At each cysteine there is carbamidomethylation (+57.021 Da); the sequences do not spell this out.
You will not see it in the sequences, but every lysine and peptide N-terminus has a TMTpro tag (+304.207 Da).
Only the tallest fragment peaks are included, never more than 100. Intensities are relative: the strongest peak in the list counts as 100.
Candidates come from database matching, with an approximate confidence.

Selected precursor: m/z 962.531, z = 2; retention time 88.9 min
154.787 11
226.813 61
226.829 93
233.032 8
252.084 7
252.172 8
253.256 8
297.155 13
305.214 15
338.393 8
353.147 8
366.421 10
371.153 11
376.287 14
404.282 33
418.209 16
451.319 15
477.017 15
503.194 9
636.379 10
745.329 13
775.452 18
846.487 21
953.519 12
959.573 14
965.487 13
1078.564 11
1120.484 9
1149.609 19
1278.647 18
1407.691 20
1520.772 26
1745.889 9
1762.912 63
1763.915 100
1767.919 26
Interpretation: VLEEALLQASMPYR (high)
Cleavages seen: 6 of 13 | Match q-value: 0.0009 | Order not shown by the fragments: L7-R14
Peaks accounted for: 305.21 [whole tag], 376.29 [a1], 404.28 [b1], 418.21 [y3-NH3], 775.45 [b4], 846.49 [b5], 953.52 [precursor-H2O++], 959.57 [b6], 965.49 [y8], 1078.56 [y9], 1149.61 [y10], 1278.65 [y11], 1407.69 [y12], 1520.77 [y13]

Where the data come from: The enzyme used for digestion was trypsin. Instrument used: Orbitrap Fusion Lumos.